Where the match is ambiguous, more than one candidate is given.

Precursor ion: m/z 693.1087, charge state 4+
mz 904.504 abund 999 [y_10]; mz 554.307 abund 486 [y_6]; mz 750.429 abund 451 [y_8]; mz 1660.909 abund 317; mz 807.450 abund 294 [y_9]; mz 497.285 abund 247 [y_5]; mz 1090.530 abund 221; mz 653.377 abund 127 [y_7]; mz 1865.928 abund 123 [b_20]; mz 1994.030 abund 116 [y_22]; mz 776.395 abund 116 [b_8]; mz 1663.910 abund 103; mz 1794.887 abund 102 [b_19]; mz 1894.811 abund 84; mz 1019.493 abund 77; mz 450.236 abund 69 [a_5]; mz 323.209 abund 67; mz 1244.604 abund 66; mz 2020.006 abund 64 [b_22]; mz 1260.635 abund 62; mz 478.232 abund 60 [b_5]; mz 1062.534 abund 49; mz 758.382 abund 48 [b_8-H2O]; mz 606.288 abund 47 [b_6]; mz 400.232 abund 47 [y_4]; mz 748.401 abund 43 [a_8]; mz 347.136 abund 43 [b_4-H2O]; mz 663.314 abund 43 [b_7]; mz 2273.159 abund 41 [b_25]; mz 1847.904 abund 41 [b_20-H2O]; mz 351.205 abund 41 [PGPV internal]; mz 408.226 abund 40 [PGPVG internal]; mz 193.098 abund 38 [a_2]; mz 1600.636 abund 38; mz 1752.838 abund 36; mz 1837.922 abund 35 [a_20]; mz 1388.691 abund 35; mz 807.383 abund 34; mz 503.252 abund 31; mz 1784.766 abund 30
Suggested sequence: GYSGLQGLP(ox)GLAGLHGDQGAPGPVGPAGPR
ID confidence: speculative
Also possible: nothing close
Observed mass: 2768.406 Da

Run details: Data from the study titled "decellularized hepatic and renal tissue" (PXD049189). Derived from Mus musculus. The protein sample was treated with trypsin for digestion. Measurements were performed with impact II as the instrument.